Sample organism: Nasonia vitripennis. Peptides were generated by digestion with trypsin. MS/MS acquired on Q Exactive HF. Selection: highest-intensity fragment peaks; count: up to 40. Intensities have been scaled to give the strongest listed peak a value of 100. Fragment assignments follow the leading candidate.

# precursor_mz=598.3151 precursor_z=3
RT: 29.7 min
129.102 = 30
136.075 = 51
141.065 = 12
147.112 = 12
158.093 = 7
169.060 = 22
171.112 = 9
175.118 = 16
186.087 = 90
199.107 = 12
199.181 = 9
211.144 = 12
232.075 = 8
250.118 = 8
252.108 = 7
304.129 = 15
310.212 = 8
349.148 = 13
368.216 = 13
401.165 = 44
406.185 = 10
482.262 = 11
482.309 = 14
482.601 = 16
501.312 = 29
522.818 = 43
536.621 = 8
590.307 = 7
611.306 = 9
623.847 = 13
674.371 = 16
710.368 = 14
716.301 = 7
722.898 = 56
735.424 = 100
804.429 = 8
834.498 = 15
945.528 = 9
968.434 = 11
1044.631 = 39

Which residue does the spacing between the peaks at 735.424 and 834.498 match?
Taking the difference yields 99.074, in agreement with valine (V), residue mass 99.068.

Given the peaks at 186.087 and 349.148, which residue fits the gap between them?
The interval measures 163.061 and matches tyrosine (Y), residue mass 163.063.

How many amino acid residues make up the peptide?
16 residues long.

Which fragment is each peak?
y1 175.118; y4 501.312; y6 735.424; y6++ 368.216; y7 834.498; y9 1044.631; y9++ 522.818; y11++ 623.847; y12++ 674.371; y13++ 722.898; y14++ 804.429; y14+++ 536.621; b2 186.087; b3 349.148; b2-NH3 169.060; a2 158.093; internal-PT-CO 171.112; internal-PT 199.107; internal-PI 211.144; internal-PIV 310.212; internal-PTSD 401.165; internal-PTSDPI 611.306; imm(Y) 136.075

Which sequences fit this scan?
ANYPTSDPIVPHPTKR
Match confidence: very strong